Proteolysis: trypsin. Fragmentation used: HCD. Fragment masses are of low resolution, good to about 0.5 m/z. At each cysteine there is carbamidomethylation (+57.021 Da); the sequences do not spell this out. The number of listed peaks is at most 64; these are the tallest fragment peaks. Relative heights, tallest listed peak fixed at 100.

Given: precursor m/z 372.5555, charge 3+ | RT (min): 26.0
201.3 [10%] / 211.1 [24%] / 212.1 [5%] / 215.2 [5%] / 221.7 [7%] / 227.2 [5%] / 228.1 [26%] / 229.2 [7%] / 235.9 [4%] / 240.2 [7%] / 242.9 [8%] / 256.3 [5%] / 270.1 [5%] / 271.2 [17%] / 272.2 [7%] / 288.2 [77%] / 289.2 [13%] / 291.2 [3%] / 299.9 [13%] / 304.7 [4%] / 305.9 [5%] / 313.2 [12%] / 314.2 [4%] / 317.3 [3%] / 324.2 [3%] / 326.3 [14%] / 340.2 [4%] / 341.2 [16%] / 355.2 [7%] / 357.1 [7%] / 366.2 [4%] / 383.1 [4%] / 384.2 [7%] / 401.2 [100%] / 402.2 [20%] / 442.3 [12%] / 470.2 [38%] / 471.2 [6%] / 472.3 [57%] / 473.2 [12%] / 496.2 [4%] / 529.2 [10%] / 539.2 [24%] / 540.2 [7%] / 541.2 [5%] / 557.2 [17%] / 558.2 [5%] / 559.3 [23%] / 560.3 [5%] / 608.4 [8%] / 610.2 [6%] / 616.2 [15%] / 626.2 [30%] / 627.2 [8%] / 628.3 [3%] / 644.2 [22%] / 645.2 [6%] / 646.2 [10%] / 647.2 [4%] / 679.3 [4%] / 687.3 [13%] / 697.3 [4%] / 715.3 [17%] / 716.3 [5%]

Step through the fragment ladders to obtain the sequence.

Precursor at m/z 372.5555 and 3+, hence neutral mass 1114.645 Da.

y ladder, read from the C-terminal end, beginning with water plus a proton (19.018):
y2 288.2: +269.2 = tentatively L/I + R, order unknown
y3 401.2: +113.0 = L/I
y4 472.3: +71.1 = A
y5 559.3: +87.0 = S
y6 646.2: +86.9 = S
Subtract the last y ion from the whole peptide (MH+): 469.5 = a gap, not read here

In the b series, reading runs from the N-terminus and begins at a proton (1.007):
b2 228.1: +227.1 = tentatively A + R, or K/Q + V, or L/I + N, order unknown
b3 341.2: +113.1 = L/I
b4 470.2: +129.0 = E
b5 557.2: +87.0 = S
b6 644.2: +87.0 = S
b7 715.3: +71.1 = A
Between the last b ion and the whole peptide (MH+ - H2O): 382.3 = a gap, not read here

Partial sequence: [gap 227.1]LESSAL[gap 269.2]. Read L as L or I.

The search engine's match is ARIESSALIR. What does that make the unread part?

227.1 Da is AR, whose residues add up to 227.138.
269.2 Da is IR, whose residues add up to 269.185.
The whole peptide comes to 1114.646 Da, against 1114.645 measured.

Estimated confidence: high
Identified fragments: 288.2 y2 +IR, 401.2 y3 +L, 201.3 y3 2+, 472.3 y4 +A, 559.3 y5 +S, 646.2 y6 +S, 228.1 b2 +AR, 341.2 b3 +I, 470.2 b4 +E, 557.2 b5 +S, 644.2 b6 +S, 715.3 b7 +A, 384.2 y3-NH3, 539.2 b5-H2O, 626.2 b6-H2O, 697.3 b7-H2O, 313.2 a3, 402.2 y3 13C, 473.2 y4 13C, 558.2 b5 13C, 560.3 y5 13C, 627.2 b6-H2O 13C, 645.2 b6 13C, 647.2 y6 13C, 716.3 b7 13C